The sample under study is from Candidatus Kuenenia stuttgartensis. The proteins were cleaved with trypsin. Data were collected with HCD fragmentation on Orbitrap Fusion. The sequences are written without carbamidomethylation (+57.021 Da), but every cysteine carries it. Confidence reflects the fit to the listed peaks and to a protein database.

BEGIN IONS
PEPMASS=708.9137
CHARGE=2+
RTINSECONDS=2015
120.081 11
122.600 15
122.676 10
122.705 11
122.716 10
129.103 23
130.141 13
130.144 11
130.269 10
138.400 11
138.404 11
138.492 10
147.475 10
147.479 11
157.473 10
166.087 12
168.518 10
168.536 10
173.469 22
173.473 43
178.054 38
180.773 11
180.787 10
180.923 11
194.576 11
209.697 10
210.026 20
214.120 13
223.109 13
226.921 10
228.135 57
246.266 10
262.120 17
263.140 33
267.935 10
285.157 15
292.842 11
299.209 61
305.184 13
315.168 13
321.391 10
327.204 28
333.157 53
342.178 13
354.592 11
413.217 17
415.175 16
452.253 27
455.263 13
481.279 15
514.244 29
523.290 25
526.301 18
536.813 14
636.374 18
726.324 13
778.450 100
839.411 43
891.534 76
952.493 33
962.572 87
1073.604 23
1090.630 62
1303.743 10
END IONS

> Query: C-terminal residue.
K, that is, lysine.

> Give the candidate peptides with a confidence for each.
#1 IGGVQAIAALAFGTK | firm, 99%

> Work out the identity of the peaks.
F immonium: 120.081
y_1-H2O: 129.103
GGV internal: 214.120
b_3: 228.135
GVQ internal: 285.157
a_4: 299.209
y_3: 305.184
b_4: 327.204
GGVQ internal: 342.178
y_4: 452.253
b_5: 455.263
y_5: 523.290
b_6: 526.301
y_11-H2O++: 536.813
y_6: 636.374
y_8: 778.450
y_9: 891.534
y_10: 962.572
y_11-NH3: 1073.604
y_11: 1090.630
y_14: 1303.743